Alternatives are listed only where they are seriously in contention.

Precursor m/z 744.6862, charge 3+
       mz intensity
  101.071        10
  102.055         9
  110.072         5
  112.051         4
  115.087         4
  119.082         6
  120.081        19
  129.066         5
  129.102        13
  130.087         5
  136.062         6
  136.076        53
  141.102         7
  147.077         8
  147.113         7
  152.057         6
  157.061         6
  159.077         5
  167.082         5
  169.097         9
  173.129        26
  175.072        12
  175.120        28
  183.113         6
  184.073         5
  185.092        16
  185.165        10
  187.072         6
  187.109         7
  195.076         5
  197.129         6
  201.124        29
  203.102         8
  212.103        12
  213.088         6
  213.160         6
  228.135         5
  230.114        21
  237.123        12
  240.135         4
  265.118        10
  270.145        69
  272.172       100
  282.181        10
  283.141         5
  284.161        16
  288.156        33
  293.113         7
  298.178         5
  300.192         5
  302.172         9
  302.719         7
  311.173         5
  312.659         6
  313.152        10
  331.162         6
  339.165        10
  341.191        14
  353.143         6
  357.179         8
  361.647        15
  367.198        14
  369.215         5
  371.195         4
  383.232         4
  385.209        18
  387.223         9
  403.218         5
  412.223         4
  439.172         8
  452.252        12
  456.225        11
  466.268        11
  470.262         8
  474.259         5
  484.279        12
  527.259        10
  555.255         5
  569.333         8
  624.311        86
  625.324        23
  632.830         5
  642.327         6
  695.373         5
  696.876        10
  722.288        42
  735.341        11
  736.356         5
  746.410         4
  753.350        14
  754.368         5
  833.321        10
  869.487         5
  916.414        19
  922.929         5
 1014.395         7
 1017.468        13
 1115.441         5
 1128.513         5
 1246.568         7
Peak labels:
175.120,y1 +R
272.172,y2 +P
439.172,y3 +S[Phospho]
722.288,y6 +PAD
361.647,y6^2
1014.395,y8 +YE
1115.441,y9 +T
175.072,b2 +SS
288.156,b3 +I
387.223,b4 +V
474.259,b5 +S
341.191,y3-H3PO4
456.225,y4-H3PO4
527.259,y5-H3PO4
624.311,y6-H3PO4
312.659,y6-H3PO4^2
753.350,y7-H3PO4
833.321,y7-H2O
916.414,y8-H3PO4
1017.468,y9-H3PO4
1246.568,y11-H3PO4
157.061,b2-H2O
270.145,b3-H2O
369.215,b4-H2O
569.333,b6-H2O
147.077,a2
141.102,internal-PA-CO
159.077,internal-AD-CO
169.097,internal-PA
173.129,internal-SI-CO
183.113,internal-SI-H2O
185.092,internal-TT-H2O
185.165,internal-IV-CO
187.072,internal-AD
187.109,internal-VS
201.124,internal-SI
203.102,internal-TT
212.103,internal-TQ-H2O
213.160,internal-IV
230.114,internal-TQ
237.123,internal-TY-CO
265.118,internal-TY
282.181,internal-SIV-H2O
284.161,internal-SIT-H2O
293.113,internal-YE
300.192,internal-SIV
302.172,internal-SIT
313.152,internal-TQT-H2O
331.162,internal-TQT
403.218,internal-SITT
101.071,Q immonium
102.055,E immonium
136.076,Y immonium
Likeliest peptide: SSIVSITTVTQTYEPADS[Phospho]PR
Reliability: 0.99
Mods: phosphorylation on S18
Mass error: +0.4 ppm
Backbone bonds with an ion: 10 of 19
Protein: Orotidine 5'-phosphate decarboxylase (pyr-4, P05035)
Species: Neurospora crassa
Observed mass: 2231.037 Da

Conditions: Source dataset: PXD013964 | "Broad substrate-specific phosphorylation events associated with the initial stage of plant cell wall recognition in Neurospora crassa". The sample was sourced from Neurospora crassa. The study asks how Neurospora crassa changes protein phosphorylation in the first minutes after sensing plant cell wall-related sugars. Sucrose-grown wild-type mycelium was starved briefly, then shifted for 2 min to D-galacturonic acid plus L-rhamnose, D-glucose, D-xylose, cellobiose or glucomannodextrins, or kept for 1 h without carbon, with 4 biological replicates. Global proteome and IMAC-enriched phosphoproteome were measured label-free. Sample conditions: strain: FGSC 2489; genotype: wild type; medium: Vogel's salts, pre-grown on 2% sucrose; treatment: cellobiose; dose: 0.5%; time: 2 minute; extract: IMAC phosphopeptide enrichment. The proteins had been digested by trypsin. Data were collected on Q Exactive.